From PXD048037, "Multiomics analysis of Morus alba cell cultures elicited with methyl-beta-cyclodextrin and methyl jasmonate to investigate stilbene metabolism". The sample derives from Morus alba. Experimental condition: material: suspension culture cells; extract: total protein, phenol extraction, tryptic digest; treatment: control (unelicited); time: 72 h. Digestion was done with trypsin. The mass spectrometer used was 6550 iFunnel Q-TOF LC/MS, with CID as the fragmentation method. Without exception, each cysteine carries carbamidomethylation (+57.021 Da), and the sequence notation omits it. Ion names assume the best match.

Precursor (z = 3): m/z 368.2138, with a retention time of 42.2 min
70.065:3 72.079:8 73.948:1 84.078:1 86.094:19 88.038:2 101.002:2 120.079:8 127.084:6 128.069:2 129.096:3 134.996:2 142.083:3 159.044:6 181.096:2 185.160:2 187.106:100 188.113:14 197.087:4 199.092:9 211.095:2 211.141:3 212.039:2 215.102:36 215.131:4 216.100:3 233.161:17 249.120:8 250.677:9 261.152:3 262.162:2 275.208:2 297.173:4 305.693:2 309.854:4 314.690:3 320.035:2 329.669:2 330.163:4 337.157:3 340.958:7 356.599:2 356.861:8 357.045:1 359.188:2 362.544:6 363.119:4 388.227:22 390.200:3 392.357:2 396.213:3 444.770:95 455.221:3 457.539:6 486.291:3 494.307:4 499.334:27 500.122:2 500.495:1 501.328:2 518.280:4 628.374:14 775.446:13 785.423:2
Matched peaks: 70.065 is imm. P, 72.079 is imm. V, 86.094 is imm. L/I, 120.079 is imm. F, 187.106 is a2, 215.102 is b2, 305.693 is y5-H2O^2, 314.690 is y5^2, 362.544 is parent-NH3^3, 388.227 is y6^2, 390.200 is internal-LFE, 444.770 is y7^2, 494.307 is y8^2, 499.334 is y4, 628.374 is y5, 775.446 is y6
Suggested sequence: DVLFEPVRK
ID confidence: very high, 98%
Modified residues: none; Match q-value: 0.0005; Observed mass: 1101.620 Da; Order not fixed by the main ion series: P6-K9